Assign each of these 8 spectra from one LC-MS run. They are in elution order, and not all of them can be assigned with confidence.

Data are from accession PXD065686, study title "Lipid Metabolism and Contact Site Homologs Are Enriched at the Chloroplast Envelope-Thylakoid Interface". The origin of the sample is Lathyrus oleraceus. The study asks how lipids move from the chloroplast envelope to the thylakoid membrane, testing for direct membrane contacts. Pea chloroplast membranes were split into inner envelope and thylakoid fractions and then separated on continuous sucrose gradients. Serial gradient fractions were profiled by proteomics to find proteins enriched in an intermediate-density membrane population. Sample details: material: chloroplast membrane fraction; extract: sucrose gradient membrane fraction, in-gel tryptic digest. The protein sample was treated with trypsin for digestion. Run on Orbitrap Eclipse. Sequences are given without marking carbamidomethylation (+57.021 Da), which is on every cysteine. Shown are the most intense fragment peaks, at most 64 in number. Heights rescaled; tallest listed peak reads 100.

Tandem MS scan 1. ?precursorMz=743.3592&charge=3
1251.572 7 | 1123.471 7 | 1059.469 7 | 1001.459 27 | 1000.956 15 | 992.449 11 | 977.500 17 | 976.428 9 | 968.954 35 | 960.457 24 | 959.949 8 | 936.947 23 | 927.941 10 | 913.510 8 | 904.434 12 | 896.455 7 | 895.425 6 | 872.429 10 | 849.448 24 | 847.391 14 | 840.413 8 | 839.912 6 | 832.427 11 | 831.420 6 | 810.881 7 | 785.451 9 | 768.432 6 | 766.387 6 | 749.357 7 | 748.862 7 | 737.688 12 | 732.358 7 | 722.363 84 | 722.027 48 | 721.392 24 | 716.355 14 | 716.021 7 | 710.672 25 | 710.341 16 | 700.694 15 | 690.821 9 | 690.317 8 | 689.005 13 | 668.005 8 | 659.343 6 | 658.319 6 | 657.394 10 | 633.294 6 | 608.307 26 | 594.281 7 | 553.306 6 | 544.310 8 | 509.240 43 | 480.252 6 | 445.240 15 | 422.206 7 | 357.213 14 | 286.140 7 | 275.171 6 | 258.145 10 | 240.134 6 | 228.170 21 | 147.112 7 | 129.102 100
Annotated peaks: 129.102 y1-H2O, 147.112 y1, 228.170 b2, 258.145 y2-NH3, 275.171 y2, 357.213 b3, 422.206 y3, 445.240 y4-CH4SO, 480.252 y8-H2O++, 509.240 y4, 544.310 y5-CH4SO, 553.306 y9++, 608.307 y5, 657.394 y6-CH4SO, 690.317 b11++, 690.821 y11-NH3++, 716.355 b6, 721.392 y6, 722.027 precursor-CH4SO+++, 722.363 precursor-CH4SO+++ M+1, 737.688 precursor-NH3+++, 785.451 y7-CH4SO, 810.881 b13++, 832.427 y7-NH3, 849.448 y7, 895.425 b15-NH3++, 913.510 y8-CH4SO, 968.954 y16-CH4SO++, 977.500 y8, 992.449 y16-NH3++, 1000.956 y16++, 1001.459 y16++ M+1, 1123.471 b9, 1251.572 b10
Candidate sequences:
1) VKEEMVDEM(diox)KQQLVSM(ox)QK (65%)
2) VKEEM(diox)VDEMKQQLVSM(ox)QK (20%)
Observed mass: 2227.056 Da

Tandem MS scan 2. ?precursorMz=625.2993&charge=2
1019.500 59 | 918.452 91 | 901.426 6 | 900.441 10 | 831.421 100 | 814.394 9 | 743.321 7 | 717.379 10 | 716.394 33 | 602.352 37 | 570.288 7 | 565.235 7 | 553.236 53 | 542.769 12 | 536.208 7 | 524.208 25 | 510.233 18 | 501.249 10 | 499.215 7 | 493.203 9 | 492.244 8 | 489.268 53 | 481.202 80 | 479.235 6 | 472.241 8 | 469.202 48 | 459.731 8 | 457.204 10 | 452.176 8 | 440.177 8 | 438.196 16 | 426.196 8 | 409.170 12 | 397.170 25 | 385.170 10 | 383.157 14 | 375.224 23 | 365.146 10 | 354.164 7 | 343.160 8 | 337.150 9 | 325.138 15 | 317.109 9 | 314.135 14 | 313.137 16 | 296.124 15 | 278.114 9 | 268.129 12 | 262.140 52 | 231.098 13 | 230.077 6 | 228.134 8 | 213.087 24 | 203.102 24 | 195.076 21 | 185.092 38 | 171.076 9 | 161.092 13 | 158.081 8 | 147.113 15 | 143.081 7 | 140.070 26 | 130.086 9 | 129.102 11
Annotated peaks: 129.102 y1-H2O, 130.086 y1-NH3, 147.113 y1, 203.102 a2, 213.087 b2-H2O, 228.134 IN internal, 230.077 NN(deam) internal, 231.098 b2, 262.140 y2, 314.135 b3-H2O, 317.109 SNN(deam) internal, 343.160 NN(deam)I internal, 375.224 y3, 457.204 NN(deam)IN internal, 459.731 y8++, 472.241 y4-NH3, 489.268 y4, 501.249 y9-H2O++, 602.352 y5, 717.379 y6, 743.321 b7-H2O, 814.394 y7-NH3, 831.421 y7, 900.441 y8-H2O, 901.426 y8-NH3, 918.452 y8, 1019.500 y9
Candidate sequences:
1) ETTSNN(deam)INIDK (55%)
2) ETTSN(deam)NINIDK (40%)
Observed mass: 1248.584 Da

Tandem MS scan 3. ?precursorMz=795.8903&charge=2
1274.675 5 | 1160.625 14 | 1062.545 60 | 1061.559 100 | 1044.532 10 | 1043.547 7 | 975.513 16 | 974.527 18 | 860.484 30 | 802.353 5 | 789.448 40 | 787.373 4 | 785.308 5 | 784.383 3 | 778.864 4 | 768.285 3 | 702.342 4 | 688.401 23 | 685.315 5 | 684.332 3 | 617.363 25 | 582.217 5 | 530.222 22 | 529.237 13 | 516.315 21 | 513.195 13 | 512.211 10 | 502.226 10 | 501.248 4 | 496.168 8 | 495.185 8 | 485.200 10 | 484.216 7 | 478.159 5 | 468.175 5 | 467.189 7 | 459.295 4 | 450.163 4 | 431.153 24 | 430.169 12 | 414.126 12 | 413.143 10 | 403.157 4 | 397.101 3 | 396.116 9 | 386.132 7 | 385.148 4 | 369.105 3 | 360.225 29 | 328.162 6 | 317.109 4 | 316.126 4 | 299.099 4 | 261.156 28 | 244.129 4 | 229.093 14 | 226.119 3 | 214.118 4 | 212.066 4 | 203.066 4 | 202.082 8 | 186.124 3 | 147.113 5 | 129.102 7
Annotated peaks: 129.102 y1-H2O, 147.113 y1, 186.124 NV-CO internal, 202.082 SN internal, 203.066 b2, 214.118 NV internal, 229.093 NN internal, 244.129 y2-NH3, 261.156 y2, 299.099 b3-H2O, 317.109 b3, 328.162 NNV internal, 360.225 y3, 403.157 a4, 413.143 b4-H2O, 414.126 b4-NH3, 431.153 b4, 459.295 y4, 502.226 a5, 512.211 b5-H2O, 513.195 b5-NH3, 516.315 y5, 530.222 b5, 617.363 y6, 688.401 y7, 785.308 b8-NH3, 787.373 precursor-NH3++, 789.448 y8, 860.484 y9, 974.527 y10, 1043.547 y11-H2O, 1044.532 y11-NH3, 1061.559 y11, 1160.625 y12, 1274.675 y13
Candidate sequences:
1) SN(deam)NNVSNATATGVVNK (55%)
2) SNN(deam)NVSNATATGVVNK (45%)
Observed mass: 1589.766 Da

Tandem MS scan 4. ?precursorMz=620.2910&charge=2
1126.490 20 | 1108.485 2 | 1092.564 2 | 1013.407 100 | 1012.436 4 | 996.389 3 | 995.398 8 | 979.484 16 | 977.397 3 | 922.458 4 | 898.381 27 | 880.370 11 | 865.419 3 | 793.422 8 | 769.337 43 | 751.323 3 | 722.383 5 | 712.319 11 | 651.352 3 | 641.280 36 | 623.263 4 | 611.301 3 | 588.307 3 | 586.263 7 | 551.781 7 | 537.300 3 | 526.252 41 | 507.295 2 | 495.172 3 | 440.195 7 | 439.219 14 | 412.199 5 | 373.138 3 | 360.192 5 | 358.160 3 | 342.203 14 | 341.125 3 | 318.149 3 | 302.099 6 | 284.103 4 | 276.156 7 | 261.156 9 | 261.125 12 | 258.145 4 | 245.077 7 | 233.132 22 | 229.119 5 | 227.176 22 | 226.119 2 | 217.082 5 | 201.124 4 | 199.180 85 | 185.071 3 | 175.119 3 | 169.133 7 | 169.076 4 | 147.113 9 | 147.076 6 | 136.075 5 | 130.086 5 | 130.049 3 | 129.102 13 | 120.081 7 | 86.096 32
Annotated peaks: 86.096 immonium L/I, 129.102 y1-H2O, 130.086 y1-NH3, 136.075 immonium Y, 147.113 y1, 199.180 a2, 201.124 LD-CO internal, 217.082 DE-CO internal, 227.176 b2, 229.119 LD internal, 245.077 DE internal, 258.145 y2-H2O, 276.156 y2, 302.099 DEG internal, 342.203 b3, 358.160 LDE internal, 373.138 DEGA internal, 439.219 y3, 495.172 N(deam)SYE internal, 526.252 y4, 623.263 y5-H2O, 641.280 y5, 712.319 y6, 751.323 y7-H2O, 769.337 y7, 880.370 y8-H2O, 898.381 y8, 995.398 y9-H2O, 996.389 y9-NH3, 1013.407 y9, 1108.485 y10-H2O, 1126.490 y10
Candidate sequences:
1) ILDEGAN(deam)SYEK (99%)
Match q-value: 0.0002
Observed mass: 1238.567 Da

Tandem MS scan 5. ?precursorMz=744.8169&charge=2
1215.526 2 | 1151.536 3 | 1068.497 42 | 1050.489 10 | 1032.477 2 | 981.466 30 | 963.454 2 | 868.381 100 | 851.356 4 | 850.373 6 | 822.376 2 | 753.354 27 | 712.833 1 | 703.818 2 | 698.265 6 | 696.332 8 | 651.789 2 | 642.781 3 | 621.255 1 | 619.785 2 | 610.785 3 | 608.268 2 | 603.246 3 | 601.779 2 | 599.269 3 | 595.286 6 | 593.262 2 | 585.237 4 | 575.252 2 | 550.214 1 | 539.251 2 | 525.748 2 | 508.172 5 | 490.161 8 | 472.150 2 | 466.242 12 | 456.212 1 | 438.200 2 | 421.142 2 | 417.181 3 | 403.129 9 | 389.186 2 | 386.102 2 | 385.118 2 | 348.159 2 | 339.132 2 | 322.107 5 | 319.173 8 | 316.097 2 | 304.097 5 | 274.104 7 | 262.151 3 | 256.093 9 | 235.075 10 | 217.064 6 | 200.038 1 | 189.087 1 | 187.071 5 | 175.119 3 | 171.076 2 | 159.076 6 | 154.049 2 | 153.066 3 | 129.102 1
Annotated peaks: 159.076 a2, 175.119 y1, 187.071 b2, 217.064 SM(ox)-H2O internal, 235.075 SM(ox) internal, 256.093 b3-H2O, 262.151 y2, 274.104 b3, 304.097 SM(ox)S-H2O internal, 319.173 y3, 322.107 SM(ox)S internal, 348.159 M(ox)SL internal, 403.129 b4-H2O, 421.142 b4, 466.242 y4, 490.161 b5-H2O, 508.172 b5, 525.748 y10-H2O++, 593.262 a6, 595.286 y5, 599.269 y11-H2O++, 603.246 b6-H2O, 608.268 y11++, 619.785 y12-CH4SO++, 621.255 b6, 642.781 y12-H2O++, 651.789 y12++, 696.332 y6, 753.354 y7, 850.373 y8-H2O, 851.356 y8-NH3, 868.381 y8, 963.454 y9-H2O, 981.466 y9, 1050.489 y10-H2O, 1068.497 y10, 1151.536 y11-CH4SO, 1215.526 y11
Candidate sequences:
1) DASM(ox)SLN(deam)GTEFGSR (99%)
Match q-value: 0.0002
Observed mass: 1487.619 Da

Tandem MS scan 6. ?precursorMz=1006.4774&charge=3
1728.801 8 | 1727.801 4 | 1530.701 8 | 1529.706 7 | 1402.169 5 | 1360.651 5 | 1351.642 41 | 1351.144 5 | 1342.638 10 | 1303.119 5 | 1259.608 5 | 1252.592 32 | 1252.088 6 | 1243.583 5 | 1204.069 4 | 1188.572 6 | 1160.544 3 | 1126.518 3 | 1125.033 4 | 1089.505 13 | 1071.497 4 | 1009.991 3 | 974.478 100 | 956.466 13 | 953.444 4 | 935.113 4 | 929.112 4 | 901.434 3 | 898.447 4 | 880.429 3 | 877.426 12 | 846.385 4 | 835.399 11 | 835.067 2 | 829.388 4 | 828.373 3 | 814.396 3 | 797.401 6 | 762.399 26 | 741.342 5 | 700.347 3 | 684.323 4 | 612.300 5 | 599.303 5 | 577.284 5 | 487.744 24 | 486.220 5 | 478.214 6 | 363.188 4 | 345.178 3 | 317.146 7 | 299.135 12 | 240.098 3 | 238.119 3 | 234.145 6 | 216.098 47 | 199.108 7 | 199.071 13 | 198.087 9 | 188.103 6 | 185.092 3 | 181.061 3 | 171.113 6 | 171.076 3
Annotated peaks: 171.113 AV internal, 185.092 PS internal, 188.103 a2, 198.087 b2-H2O, 199.071 b2-NH3, 199.108 TP internal, 216.098 b2, 234.145 y2, 299.135 b3-H2O, 317.146 b3, 345.178 y3-H2O, 363.188 y3, 478.214 y4, 486.220 PSATE internal, 487.744 y9++, 577.284 y5, 599.303 PSATEI internal, 612.300 b6, 762.399 y7, 877.426 y8, 956.466 y9-H2O, 974.478 y9, 1071.497 y10-H2O, 1089.505 y10, 1188.572 y11, 1243.583 y24-NH3++, 1252.088 y24++, 1259.608 y12, 1342.638 y13-H2O, 1351.144 y26++, 1360.651 y13, 1529.706 b15, 1530.701 b15 M+1
Candidate sequences:
1) NTTPTPSATEITNNSQTAVDPN(deam)GKVDESK (99%)
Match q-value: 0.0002
Observed mass: 3016.410 Da

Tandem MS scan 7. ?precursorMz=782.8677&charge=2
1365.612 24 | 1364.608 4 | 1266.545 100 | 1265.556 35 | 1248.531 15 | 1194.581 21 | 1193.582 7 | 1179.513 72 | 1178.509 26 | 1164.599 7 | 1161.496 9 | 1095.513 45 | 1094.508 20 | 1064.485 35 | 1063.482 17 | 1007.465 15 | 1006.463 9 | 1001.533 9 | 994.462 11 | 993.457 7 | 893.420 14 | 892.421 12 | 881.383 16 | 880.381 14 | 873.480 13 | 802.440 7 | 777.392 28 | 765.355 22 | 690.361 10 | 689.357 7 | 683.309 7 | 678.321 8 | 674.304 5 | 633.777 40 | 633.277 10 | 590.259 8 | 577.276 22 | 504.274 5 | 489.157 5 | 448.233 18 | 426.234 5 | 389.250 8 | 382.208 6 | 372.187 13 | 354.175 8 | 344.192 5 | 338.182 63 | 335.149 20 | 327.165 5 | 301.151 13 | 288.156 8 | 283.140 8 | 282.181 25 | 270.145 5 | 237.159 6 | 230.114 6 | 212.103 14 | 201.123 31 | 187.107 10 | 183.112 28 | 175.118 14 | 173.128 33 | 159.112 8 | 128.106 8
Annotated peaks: 173.128 a2, 175.118 y1, 183.112 b2-H2O, 201.123 b2, 270.145 TVS-H2O internal, 282.181 b3-H2O, 288.156 TVS internal, 335.149 y2, 448.233 y3, 577.276 y4, 633.277 y11++, 690.361 y5, 777.392 y6, 892.421 y7, 1006.463 y8, 1063.482 y9, 1178.509 y10, 1364.608 y12
Candidate sequences:
1) VTVSN(deam)GNDSLEICR (98%)
Observed mass: 1563.721 Da

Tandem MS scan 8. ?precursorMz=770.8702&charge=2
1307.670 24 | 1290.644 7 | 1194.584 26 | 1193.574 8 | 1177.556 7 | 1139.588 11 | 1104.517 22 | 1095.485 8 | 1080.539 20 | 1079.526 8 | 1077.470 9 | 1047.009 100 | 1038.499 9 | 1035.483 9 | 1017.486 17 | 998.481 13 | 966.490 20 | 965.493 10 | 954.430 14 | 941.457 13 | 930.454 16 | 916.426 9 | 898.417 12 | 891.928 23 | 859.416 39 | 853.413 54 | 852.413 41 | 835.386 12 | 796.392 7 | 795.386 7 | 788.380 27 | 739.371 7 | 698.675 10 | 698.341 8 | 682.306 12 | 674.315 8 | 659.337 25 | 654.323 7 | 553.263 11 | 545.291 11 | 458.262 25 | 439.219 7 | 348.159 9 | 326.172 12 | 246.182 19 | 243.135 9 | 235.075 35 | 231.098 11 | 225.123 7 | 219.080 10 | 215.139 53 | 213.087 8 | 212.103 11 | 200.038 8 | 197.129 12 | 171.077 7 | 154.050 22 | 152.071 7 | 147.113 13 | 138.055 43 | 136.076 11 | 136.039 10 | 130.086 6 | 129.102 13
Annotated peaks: 129.102 y1-H2O, 130.086 y1-NH3, 136.076 immonium Y, 147.113 y1, 171.077 b2-CH4SO, 235.075 b2, 348.159 b3, 439.219 y3, 553.263 y4, 682.306 y5, 795.386 y6, 835.386 y7-NH3, 852.413 y7, 965.493 y8, 1193.574 y10
Candidate sequences:
1) SM(ox)LNNLGLQ(deam)NYEK (95%)
2) SM(ox)LNNLGLQN(deam)YEK (5%)
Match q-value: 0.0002
Observed mass: 1539.726 Da